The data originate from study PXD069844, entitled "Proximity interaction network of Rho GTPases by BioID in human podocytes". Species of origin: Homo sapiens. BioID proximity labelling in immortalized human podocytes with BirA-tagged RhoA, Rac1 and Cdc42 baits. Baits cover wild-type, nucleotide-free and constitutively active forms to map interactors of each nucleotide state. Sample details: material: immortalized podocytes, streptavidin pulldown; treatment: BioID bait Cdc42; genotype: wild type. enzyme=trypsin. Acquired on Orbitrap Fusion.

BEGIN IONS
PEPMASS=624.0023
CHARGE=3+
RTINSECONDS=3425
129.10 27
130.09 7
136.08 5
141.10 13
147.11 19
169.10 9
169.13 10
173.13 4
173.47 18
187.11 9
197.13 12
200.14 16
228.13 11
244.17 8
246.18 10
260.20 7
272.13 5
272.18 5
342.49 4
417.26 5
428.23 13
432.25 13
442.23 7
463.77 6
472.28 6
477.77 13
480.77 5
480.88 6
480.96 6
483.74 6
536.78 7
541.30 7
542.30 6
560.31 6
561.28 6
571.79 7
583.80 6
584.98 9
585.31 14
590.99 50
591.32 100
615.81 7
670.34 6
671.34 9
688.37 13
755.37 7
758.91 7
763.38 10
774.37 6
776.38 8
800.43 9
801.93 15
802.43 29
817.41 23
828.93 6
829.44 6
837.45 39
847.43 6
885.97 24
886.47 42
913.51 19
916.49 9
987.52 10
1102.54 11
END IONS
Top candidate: VPASK[Carboxymethyl]VKDAVEQQGEVK
Confidence: 55%
Competing matches: VPASKVK[Carboxymethyl]DAVEQQGEVK, probability 15%
Positional isomers that this scan does not fully resolve.
Neutral mass: 1868.985 Da
Matched peaks under the best match:
y1-18	129.10
y1-17	130.09
y1	147.11
a2	169.13
b2	197.13
y2	246.18
y4	432.25
int PASK[Carboxymethyl]	442.23
b9^2+	477.77
b5	541.30
y5-18	542.30
y5	560.31
y16^3+	590.99
y16^3+ M+1	591.32
y6-17	671.34
y6	688.37
y14^2+	801.93
y14^2+ M+1	802.43
y7	817.41
y15-17^2+	828.93
y15-17^2+ M+1	829.44
y15^2+	837.45
y16^2+	885.97
y16^2+ M+1	886.47
y8	916.49
y9	987.52
y10	1102.54